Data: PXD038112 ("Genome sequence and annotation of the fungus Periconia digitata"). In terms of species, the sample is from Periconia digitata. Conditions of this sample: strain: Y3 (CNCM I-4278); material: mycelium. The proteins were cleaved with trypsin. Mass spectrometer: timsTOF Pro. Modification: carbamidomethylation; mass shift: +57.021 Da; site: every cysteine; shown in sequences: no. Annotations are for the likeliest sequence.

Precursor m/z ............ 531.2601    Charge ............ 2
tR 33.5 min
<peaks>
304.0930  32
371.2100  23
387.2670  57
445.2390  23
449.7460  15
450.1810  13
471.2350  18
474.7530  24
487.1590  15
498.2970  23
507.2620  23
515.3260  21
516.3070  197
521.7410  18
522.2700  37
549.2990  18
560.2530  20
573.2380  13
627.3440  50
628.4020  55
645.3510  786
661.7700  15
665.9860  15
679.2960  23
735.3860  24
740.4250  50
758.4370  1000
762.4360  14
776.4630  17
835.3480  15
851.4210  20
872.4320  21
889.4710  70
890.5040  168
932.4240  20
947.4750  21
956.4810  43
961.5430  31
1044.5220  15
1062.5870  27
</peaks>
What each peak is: 387.27 = y3, 516.31 = y4, 645.35 = y5, 758.44 = y6, 889.47 = y7, 445.24 = y7++, 304.09 = b3, 498.30 = y4-H2O, 627.34 = y5-H2O, 740.43 = y6-H2O, 371.21 = y6-NH3++
Leading candidate: DGMLEELVR (high, 99%)
PTMs: none
Molecular formula: C44H76N12O16S
Theoretical neutral mass: 1060.5223 Da
Precursor error: -15.7 ppm
Backbone bonds with an ion: 5 of 8
Taxon: Periconia digitata
Precursor neutral mass: 1060.506 Da
Order not fixed by the main ion series: D1-G2, L7-R9